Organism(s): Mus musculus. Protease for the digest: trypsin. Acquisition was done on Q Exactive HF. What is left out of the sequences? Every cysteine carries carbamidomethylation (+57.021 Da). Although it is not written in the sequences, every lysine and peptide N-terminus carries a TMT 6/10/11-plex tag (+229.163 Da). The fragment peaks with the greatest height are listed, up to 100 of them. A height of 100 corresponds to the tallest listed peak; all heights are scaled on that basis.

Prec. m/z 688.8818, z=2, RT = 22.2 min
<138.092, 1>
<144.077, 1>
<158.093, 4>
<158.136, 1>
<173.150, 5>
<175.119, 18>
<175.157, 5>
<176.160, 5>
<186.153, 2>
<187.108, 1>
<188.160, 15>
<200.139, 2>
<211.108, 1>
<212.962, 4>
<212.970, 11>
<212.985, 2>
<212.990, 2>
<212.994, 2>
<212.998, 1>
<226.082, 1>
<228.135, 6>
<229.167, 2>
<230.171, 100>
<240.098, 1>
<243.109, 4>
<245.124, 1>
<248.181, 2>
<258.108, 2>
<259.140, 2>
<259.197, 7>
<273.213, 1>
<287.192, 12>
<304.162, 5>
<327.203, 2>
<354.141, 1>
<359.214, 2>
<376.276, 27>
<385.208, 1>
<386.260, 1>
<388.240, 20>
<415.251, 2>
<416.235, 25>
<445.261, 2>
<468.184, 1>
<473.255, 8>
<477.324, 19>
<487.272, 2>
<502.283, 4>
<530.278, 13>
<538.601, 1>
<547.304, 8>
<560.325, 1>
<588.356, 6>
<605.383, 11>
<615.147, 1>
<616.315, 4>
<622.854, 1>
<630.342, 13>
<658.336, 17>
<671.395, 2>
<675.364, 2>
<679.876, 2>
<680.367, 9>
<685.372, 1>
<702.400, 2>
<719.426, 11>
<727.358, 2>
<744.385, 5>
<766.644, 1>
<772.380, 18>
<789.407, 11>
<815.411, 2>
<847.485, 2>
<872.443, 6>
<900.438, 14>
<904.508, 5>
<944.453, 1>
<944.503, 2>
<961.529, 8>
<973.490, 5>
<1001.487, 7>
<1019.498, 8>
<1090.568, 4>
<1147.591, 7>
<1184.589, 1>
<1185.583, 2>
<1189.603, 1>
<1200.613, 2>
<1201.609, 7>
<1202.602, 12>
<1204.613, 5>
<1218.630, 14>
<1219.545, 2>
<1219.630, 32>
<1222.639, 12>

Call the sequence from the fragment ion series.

The precursor m/z of 688.8818 at charge 2+ translates to a neutral mass of 1375.749 Da.

y ladder, starting at 19.018 for water plus a proton, read from the C-terminus:
y1 376.276: +357.258 = K(+229.16)
y2 477.324: +101.048 = T
y3 605.383: +128.059 = Q
y4 719.426: +114.043 = N
y5 847.485: +128.059 = Q
y6 904.508: +57.023 = G
y7 961.529: +57.021 = G
y8 1090.568: +129.039 = E
Subtracting the last y ion from MH+: 286.19 = G with the terminal +229.16

Take a proton (1.007) as the start and read the b series from the N-terminus:
b1 287.192: +286.185 = G with the terminal +229.16
b2 416.235: +129.043 = E
b3 473.255: +57.020 = G
b4 530.278: +57.023 = G
b5 658.336: +128.058 = Q
b6 772.380: +114.044 = N
b7 900.438: +128.058 = Q
b8 1001.487: +101.049 = T
Final b -> MH+ less water: 357.26 = K(+229.16)

It matches GEGGQNQTK, which is 1375.746 Da by calculation.

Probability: 99%
Peaks accounted for: 376.28: y1 | 477.32: y2 | 605.38: y3 | 719.43: y4 | 847.49: y5 | 904.51: y6 | 961.53: y7 | 1090.57: y8 | 287.19: b1 | 416.24: b2 | 473.26: b3 | 530.28: b4 | 658.34: b5 | 772.38: b6 | 900.44: b7 | 1001.49: b8 | 588.36: y3-NH3 | 702.40: y4-NH3 | 944.50: y7-NH3 | 259.20: a1 | 388.24: a2 | 445.26: a3 | 502.28: a4 | 630.34: a5 | 744.39: a6 | 872.44: a7 | 973.49: a8 | 679.88: p-H2O²⁺ | 680.37: p-NH3²⁺ | 243.11: internal GGQ | 230.17: whole tag